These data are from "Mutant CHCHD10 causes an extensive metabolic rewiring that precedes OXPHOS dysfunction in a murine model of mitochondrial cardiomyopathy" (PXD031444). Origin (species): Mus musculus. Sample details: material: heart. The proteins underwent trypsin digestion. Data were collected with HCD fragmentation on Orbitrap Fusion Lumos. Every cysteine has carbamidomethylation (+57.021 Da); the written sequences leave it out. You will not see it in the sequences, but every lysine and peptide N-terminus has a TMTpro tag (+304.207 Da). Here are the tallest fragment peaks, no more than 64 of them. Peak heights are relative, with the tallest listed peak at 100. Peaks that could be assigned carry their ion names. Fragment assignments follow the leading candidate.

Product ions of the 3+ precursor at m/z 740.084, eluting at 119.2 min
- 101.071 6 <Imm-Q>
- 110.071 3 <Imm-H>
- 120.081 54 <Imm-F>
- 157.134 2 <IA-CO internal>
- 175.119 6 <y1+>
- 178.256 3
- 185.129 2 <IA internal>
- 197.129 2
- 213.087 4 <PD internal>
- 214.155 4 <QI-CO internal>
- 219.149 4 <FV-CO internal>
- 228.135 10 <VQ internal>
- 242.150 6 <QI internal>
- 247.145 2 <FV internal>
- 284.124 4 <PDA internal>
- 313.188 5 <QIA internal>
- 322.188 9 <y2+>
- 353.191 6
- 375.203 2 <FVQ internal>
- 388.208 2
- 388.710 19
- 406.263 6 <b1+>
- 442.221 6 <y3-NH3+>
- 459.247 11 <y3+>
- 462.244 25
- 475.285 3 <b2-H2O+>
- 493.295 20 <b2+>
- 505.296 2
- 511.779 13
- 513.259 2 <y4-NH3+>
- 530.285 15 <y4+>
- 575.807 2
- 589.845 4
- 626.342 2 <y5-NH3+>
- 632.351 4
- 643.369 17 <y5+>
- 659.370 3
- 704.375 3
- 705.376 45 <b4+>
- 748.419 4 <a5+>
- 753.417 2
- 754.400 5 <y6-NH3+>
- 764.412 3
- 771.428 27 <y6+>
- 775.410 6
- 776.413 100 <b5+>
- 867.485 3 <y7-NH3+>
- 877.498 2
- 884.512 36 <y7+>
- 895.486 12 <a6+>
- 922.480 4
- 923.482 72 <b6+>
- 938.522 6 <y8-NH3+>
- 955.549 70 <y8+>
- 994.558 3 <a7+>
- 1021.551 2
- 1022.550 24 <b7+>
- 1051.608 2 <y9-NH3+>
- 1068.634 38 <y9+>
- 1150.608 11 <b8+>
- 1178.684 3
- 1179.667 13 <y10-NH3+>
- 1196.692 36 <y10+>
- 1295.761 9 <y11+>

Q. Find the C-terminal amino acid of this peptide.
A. R, that is, arginine.

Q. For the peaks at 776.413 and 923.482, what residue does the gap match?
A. Delta = 147.069; match: phenylalanine (F) (residue mass 147.068).

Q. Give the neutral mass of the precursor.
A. It is 2217.230 Da, since (m/z − 1.00728) × 3 gives that value.

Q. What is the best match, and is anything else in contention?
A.
1. TSPDAFVQIALQLAHFR - secure

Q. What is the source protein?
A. Carnitine O-palmitoyltransferase 1, muscle isoform (Cpt1b, Q924X2), residues 564 to 580.

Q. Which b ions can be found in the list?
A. b1, b2, b4, b5, b6, b7 and b8.

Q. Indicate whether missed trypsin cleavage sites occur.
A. Missed cleavages: none.

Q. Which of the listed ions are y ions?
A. y1, y2, y3, y4, y5, y6, y7, y8, y9, y10 and y11.